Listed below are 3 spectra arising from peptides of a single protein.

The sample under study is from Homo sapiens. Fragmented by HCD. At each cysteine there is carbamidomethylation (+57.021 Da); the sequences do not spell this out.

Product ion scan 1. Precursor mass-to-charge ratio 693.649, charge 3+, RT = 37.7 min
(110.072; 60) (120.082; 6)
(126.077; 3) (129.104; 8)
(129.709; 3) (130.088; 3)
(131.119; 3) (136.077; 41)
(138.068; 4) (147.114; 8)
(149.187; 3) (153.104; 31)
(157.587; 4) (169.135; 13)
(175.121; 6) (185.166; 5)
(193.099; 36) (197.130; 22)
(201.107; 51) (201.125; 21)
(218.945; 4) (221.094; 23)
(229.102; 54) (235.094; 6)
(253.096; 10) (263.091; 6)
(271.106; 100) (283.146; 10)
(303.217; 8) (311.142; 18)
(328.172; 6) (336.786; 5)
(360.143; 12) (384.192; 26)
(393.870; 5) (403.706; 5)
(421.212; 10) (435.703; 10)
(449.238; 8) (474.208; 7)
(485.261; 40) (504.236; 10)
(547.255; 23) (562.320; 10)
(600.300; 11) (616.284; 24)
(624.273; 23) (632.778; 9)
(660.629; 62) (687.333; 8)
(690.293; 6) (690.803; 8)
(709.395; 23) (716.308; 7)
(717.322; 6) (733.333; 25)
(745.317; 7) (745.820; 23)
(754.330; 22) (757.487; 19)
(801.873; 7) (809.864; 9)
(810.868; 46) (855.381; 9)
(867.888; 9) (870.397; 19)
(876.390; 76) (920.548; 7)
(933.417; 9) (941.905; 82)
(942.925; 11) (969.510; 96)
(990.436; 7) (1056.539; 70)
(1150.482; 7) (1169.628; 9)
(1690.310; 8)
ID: VPMMLQDQEHHWYLHD
Assignment confidence: 99%
Assignments:
ion	m/z
imm H	110.072
imm Y	136.077
a2	169.135
b2	197.130
int(PM-CO)	201.107
int(PM)	229.102
int(MM-CO)	235.094
y2-H2O	253.096
int(MM)	263.091
y2	271.106
b3	328.172
int(PMM)	360.143
y3	384.192
y6++	435.703
y7++	504.236
y4	547.255
int(HWYL)	600.300
y9-NH3++	624.273
y9++	632.778
y15+++	660.629
y10++	690.293
y5	733.333
y11-H2O++	745.317
y11-NH3++	745.820
y11++	754.330
y12-H2O++	801.873
y12++	810.868
y13-NH3++	867.888
y6	870.397
y13++	876.390
y14++	941.905
y15++	990.436

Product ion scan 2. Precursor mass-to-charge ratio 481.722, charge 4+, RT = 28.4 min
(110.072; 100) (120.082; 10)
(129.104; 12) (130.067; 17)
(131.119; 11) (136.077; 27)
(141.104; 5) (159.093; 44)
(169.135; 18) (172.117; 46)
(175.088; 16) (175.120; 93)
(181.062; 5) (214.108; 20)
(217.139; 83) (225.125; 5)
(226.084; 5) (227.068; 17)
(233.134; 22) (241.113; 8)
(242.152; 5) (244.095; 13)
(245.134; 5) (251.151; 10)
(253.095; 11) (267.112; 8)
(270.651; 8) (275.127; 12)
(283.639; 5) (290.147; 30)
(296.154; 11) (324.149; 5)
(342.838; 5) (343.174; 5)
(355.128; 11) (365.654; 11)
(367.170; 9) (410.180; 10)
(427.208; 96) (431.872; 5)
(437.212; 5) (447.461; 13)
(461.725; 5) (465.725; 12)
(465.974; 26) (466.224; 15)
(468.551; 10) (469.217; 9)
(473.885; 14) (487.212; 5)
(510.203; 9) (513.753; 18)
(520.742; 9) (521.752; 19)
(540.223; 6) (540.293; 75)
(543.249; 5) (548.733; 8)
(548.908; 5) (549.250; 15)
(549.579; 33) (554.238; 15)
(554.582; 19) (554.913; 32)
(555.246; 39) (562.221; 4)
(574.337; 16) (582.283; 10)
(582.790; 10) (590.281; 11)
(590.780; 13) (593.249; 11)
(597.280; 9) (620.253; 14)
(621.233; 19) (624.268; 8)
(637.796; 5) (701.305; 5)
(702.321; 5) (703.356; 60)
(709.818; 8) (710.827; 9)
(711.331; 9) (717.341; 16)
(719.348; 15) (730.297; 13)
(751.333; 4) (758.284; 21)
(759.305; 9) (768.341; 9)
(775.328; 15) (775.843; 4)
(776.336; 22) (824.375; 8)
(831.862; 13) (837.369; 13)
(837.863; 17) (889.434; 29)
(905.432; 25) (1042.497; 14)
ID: M[Oxidation]LQDQEHHWYLHDR
Assignment confidence: 95%
Assignments:
ion	m/z
imm H	110.072
imm Y	136.077
imm W	159.093
y1	175.120
y3++	214.108
a2	233.134
int(LQ)	242.152
int(QD)	244.095
int(LH)	251.151
int(HD)	253.095
int(EH)	267.112
y4++	270.651
int(HH)	275.127
y2	290.147
int(HW-CO)	296.154
int(HW)	324.149
y7+++	342.838
y5-H2O++	343.174
y3-NH3	410.180
y3	427.208
precursor-CH4SO++++	465.725
precursor-CH4SO++++ iso1	465.974
precursor-CH4SO++++ iso2	466.224
int(HWY)	487.212
y7++	513.753
y4	540.293
y8++	582.283
y8++ iso1	582.790
int(HHWY)	624.268
y9-H2O++	637.796
y10-NH3++	702.321
y5	703.356
y10++	710.827
y10++ iso1	711.331
y11++	768.341
y6	889.434

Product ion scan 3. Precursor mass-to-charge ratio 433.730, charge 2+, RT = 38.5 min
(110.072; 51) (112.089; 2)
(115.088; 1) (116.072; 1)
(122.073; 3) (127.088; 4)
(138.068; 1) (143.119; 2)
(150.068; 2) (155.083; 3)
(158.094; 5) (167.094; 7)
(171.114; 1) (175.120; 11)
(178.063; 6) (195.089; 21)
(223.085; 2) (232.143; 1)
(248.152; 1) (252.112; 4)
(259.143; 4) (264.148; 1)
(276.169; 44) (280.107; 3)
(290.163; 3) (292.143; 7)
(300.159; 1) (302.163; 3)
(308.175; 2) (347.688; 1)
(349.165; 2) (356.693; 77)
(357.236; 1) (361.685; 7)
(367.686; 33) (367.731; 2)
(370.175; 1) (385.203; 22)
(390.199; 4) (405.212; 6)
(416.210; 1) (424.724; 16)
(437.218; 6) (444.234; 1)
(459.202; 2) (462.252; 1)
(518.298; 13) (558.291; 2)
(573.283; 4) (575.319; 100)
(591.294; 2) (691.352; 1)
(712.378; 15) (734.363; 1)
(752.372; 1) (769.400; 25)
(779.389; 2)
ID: PGHGLETR
Assignment confidence: 99%
Assignments:
ion	m/z
imm H	110.072
imm R-NH3	112.089
a2	127.088
int(GL-CO)	143.119
b2	155.083
y1-NH3	158.094
int(GH-CO)	167.094
int(GL)	171.114
y1	175.120
int(GH)	195.089
int(GHG)	252.112
y2-NH3	259.143
a3	264.148
y2	276.169
b3	292.143
int(GLE)	300.159
int(HGL)	308.175
y6-H2O++	347.688
b4	349.165
y6++	356.693
y7++	385.203
y3	405.212
precursor-H2O++	424.724
int(HGLE)	437.218
b5-H2O	444.234
b5	462.252
y4	518.298
y5-NH3	558.291
b6-H2O	573.283
y5	575.319
b6	591.294
y6	712.378
y7-NH3	752.372
y7	769.400

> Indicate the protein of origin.
Kallistatin (SERPINA4, P29622).

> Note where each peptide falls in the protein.
PGHGLETR (131-138), VPMMLQDQEHHWYLHD (243-258), MLQDQEHHWYLHDR (246-259).

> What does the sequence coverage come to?
They account for 25 of the protein's 427 residues (6%).